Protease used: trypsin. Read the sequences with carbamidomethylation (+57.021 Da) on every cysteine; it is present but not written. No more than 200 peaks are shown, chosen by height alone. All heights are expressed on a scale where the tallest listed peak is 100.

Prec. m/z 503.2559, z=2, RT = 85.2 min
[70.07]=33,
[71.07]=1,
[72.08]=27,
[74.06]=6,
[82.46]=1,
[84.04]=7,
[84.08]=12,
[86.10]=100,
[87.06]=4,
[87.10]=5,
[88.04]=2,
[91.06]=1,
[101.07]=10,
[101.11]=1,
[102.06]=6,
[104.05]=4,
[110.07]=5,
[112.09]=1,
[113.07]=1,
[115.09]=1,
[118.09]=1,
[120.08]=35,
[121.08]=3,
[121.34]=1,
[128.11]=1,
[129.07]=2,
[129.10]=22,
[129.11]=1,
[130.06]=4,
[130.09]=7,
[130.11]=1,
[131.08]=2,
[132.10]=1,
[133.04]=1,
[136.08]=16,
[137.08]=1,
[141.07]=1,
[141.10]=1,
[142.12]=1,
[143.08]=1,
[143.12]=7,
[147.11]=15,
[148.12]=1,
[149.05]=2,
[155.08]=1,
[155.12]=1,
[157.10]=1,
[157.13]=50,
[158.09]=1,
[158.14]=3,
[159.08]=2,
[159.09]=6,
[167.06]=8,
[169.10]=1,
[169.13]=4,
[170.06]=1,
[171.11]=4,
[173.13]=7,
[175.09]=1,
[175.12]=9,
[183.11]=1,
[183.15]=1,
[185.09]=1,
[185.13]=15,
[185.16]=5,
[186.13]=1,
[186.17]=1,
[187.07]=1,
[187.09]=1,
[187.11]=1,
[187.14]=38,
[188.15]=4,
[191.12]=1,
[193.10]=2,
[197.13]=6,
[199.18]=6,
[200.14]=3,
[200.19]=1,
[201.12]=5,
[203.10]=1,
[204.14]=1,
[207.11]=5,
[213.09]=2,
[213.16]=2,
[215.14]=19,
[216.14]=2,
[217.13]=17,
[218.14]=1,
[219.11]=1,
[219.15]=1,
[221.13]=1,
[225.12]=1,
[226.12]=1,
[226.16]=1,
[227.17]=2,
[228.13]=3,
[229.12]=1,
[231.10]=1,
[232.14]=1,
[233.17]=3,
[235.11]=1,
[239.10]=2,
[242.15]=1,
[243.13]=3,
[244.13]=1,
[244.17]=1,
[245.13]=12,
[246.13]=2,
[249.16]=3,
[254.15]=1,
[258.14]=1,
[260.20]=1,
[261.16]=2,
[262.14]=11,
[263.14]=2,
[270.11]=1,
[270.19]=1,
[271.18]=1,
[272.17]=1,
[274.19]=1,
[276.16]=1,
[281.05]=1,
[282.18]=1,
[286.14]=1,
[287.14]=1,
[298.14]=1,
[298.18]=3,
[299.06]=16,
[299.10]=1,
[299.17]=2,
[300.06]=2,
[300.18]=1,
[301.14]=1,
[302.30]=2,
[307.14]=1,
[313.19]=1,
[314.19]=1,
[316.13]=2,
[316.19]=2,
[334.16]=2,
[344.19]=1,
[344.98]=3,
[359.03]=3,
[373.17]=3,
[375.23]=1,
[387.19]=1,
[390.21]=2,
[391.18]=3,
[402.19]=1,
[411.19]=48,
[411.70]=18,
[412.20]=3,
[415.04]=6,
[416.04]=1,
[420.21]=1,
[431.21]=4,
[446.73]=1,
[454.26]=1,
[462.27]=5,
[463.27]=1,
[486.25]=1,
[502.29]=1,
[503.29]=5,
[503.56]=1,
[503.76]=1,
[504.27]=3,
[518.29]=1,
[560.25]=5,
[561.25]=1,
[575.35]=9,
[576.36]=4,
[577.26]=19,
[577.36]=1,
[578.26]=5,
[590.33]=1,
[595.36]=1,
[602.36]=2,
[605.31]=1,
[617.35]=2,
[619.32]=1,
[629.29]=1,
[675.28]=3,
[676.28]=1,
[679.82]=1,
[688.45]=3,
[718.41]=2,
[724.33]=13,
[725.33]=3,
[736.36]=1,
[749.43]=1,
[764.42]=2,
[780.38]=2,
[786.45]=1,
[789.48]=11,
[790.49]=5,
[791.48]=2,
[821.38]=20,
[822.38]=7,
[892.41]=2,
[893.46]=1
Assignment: ALPFWEDK
Confidence: firm
Runners-up: none
Mass error: +0.5 ppm; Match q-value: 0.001; Observed mass: 1004.497 Da; Order taken from the database: A1-L2
Interpreted peaks:
| m/z | ion |
|---|---|
| 147.11 | y1 |
| 262.14 | y2 |
| 391.18 | y3 |
| 577.26 | y4 |
| 724.33 | y5 |
| 821.38 | y6 |
| 411.19 | y6++ |
| 185.13 | b2 |
| 282.18 | b3 |
| 129.10 | y1-H2O |
| 130.09 | y1-NH3 |
| 244.13 | y2-H2O |
| 373.17 | y3-H2O |
| 402.19 | y6-H2O++ |
| 157.13 | a2 |
| 217.13 | internal PF-CO |
| 245.13 | internal PF |
| 316.13 | internal WE |
| 334.16 | internal FW |
| 431.21 | internal PFW |
| 560.25 | internal PFWE |
| 675.28 | internal PFWED |
| 70.07 | imm P |
| 84.04 | imm E-H2O |
| 84.08 | imm K-NH3 |
| 86.10 | imm L/I |
| 88.04 | imm D |
| 101.11 | imm K |
| 102.06 | imm E |
| 120.08 | imm F |
| 159.09 | imm W |
| 71.07 | imm P isotope |
| 87.10 | imm L/I isotope |
| 121.08 | imm F isotope |
| 148.12 | y1 isotope |
| 158.14 | a2 isotope |
| 186.13 | b2 isotope |
| 218.14 | internal PF-CO isotope |
| 246.13 | internal PF isotope |
| 263.14 | y2 isotope |
| 411.70 | y6++ isotope |
| 412.20 | y6++ 2nd isotope |
| 561.25 | internal PFWE isotope |
| 578.26 | y4 isotope |
| 676.28 | internal PFWED isotope |
| 725.33 | y5 isotope |
| 822.38 | y6 isotope |